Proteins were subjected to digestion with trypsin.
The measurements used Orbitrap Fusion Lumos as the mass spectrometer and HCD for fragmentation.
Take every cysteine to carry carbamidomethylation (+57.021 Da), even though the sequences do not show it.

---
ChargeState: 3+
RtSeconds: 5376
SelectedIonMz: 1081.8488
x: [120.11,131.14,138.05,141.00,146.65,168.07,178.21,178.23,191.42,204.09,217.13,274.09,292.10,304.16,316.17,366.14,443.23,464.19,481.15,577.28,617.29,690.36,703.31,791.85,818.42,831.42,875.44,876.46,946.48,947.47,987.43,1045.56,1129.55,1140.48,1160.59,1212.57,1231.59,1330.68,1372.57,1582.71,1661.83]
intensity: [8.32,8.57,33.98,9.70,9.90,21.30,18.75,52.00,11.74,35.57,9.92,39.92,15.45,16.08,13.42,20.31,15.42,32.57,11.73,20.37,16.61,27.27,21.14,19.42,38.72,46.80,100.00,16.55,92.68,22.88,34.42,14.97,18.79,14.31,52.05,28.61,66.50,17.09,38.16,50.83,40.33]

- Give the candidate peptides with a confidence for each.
    VAGSQPACESPQCPLPFSVADVAGGAILCER	0.99

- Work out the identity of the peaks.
  m/z 304.16: y2
m/z 464.19: y3
m/z 577.28: y4
m/z 690.36: y5
m/z 818.42: y7
m/z 875.44: y8
m/z 946.48: y9
m/z 1045.56: y10
m/z 1160.59: y11
m/z 1231.59: y12
m/z 1330.68: y13
m/z 1661.83: y16
m/z 831.42: y16++
m/z 443.23: b5
m/z 987.43: b10
m/z 1372.57: b13
m/z 1582.71: b15
m/z 617.29: PFSVAD internal

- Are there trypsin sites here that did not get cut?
  No site was missed.

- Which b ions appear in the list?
  b5, b10, b13 and b15.

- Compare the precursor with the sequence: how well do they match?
  We calculate m/z 1081.8459, so the error is +2.7 ppm.